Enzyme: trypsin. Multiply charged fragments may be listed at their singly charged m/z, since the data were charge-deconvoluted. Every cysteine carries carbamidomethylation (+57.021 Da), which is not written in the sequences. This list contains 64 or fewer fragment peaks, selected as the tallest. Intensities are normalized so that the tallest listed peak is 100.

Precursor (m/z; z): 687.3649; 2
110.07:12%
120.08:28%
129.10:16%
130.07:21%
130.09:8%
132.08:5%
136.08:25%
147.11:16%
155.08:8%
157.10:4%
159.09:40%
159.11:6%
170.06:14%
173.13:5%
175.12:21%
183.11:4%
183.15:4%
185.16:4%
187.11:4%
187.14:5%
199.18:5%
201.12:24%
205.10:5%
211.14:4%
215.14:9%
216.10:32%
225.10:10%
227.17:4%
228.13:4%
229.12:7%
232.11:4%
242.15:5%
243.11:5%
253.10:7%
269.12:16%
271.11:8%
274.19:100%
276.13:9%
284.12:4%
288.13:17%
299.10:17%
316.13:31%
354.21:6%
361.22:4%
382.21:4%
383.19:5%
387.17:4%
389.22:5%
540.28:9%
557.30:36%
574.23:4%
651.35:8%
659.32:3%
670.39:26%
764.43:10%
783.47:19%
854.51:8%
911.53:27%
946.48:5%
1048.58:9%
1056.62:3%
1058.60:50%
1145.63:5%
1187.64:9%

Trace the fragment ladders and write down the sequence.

Precursor (2+) at m/z 687.3649: neutral mass 1372.715 Da.

y ladder, read from the C-terminal end, beginning with water plus a proton (19.018):
y1 175.12: +156.10 = R
y2 274.19: +99.07 = V
y3 389.22: +115.03 = D
y5 557.30: +168.08 = a gap, perhaps A + P
y6 670.39: +113.09 = L/I
y7 783.47: +113.08 = L/I
y8 854.51: +71.04 = A
y9 911.53: +57.02 = G
y10 1058.60: +147.07 = F
y11 1187.64: +129.04 = E
MH+ exceeds the last y ion by 186.08, corresponding to W

Sequence with mass gaps: WEFGALL<gap 168.08>DVR. Any L could be I.

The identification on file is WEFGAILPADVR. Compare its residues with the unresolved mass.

168.08 = PA (calculated 168.090)
Its calculated mass is 1372.714 Da, and the precursor gives 1372.715.

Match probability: 0.99
Peaks accounted for: 120.08 -> Imm-F, 159.09 -> Imm-W, 175.12 -> y1, 183.15 -> int. LP-CO, 199.18 -> int. IL-CO, 205.10 -> int. FG, 211.14 -> int. LP, 227.17 -> int. IL, 242.15 -> int. GAI, 274.19 -> y2, 276.13 -> int. FGA, 288.13 -> a2, 316.13 -> b2, 383.19 -> int. PADV, 389.22 -> y3, 540.28 -> y5-NH3, 557.30 -> y5, 670.39 -> y6, 783.47 -> y7, 854.51 -> y8, 911.53 -> y9, 1058.60 -> y10, 1187.64 -> y11